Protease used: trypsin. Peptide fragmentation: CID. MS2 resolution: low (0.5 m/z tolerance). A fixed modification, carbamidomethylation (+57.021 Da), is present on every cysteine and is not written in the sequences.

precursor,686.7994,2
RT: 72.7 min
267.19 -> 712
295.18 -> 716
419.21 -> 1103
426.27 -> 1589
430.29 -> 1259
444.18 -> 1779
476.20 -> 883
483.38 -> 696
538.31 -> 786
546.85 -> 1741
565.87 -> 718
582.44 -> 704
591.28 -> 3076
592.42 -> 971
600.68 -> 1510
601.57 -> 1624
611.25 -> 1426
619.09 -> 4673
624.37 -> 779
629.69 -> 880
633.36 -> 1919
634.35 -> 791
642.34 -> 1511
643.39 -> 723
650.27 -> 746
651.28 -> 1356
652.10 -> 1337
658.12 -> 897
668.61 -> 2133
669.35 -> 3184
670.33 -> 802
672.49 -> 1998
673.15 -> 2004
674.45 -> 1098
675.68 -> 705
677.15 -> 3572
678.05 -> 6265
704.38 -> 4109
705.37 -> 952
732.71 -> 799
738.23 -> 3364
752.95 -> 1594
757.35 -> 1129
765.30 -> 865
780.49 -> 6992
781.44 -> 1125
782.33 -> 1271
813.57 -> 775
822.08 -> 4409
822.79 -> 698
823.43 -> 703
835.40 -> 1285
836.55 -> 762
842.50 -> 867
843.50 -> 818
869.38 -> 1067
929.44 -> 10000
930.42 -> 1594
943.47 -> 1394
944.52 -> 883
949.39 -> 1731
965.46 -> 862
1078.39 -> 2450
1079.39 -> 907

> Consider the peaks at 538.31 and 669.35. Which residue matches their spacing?
The residue matching the gap of 131.04 is methionine (M), residue mass 131.04.

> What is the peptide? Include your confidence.
YMENMIDTEAR (99%)

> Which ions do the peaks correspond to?
476.20 → y4
591.28 → y5 +D
704.38 → y6 +I
835.40 → y7 +M
949.39 → y8 +N
1078.39 → y9 +E
295.18 → b2 +YM
538.31 → b4 +EN
669.35 → b5 +M
782.33 → b6 +I
651.28 → b5-H2O
765.30 → b6-NH3
267.19 → a2
678.05 → precursor-H2O++
592.42 → y5 M+1
670.33 → b5 M+1
705.37 → y6 M+1
836.55 → y7 M+1
1079.39 → y9 M+1